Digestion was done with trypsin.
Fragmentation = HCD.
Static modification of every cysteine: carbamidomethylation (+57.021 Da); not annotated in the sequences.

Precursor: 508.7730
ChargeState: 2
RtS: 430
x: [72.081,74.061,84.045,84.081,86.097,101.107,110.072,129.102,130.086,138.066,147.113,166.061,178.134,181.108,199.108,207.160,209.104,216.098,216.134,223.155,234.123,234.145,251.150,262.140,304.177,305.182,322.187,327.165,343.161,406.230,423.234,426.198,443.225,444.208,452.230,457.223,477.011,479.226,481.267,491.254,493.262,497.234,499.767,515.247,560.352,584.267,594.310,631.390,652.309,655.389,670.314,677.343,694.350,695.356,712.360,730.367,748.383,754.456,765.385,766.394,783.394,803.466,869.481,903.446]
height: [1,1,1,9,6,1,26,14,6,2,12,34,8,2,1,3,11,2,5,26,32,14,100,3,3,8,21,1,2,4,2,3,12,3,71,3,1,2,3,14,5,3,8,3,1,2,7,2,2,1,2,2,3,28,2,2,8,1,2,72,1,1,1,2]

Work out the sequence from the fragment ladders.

Precursor m/z = 508.7730, charge = 2+, neutral mass = 1015.531 Da.

Here is the y series, read from the C-terminus and starting from water plus a proton (19.018):
y1 147.113: +128.095 = K
y2 234.145: +87.032 = S
y3 305.182: +71.037 = A
y4 406.230: +101.048 = T
y5 493.262: +87.032 = S
y6 594.310: +101.048 = T
y7 695.356: +101.046 = T
y8 766.394: +71.038 = A
y9 903.446: +137.052 = H
What remains between the final y ion and the whole peptide (MH+)? 113.09 = L/I

b ladder, read from the N-terminal end, beginning with a proton (1.007):
b2 251.150: +250.143 = possibly H + L/I
b3 322.187: +71.037 = A
b4 423.234: +101.047 = T
b(n) 712.360: +289.126 = an open gap
b(n) 783.394: +71.034 = A
Interval from the last b ion to the full peptide (MH+ less H2O): 215.13 = possibly K + S

For the matched peptide, LHATTSTASK, the calculated mass is 1015.530 Da. Caveat: nothing in these steps tells L from I.

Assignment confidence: 99%
Identified fragments: imm(T) at 74.061, imm(K-NH3) at 84.081, imm(L/I) at 86.097, imm(K) at 101.107, imm(H) at 110.072, y1-H2O at 129.102, y1-NH3 at 130.086, y1 at 147.113, int HA-CO at 181.108, int HA at 209.104, y2-H2O at 216.134, a2 at 223.155, y2 at 234.145, b2 at 251.150, b3-H2O at 304.177, y3 at 305.182, b3 at 322.187, y4 at 406.230, b4 at 423.234, y9-H2O++ at 443.225, y9++ at 452.230, y5 at 493.262, p-H2O++ at 499.767, y6 at 594.310, y7-H2O at 677.343, b7-H2O at 694.350, y7 at 695.356, b7 at 712.360, y8-H2O at 748.383, b8-H2O at 765.385, y8 at 766.394, b8 at 783.394, y9 at 903.446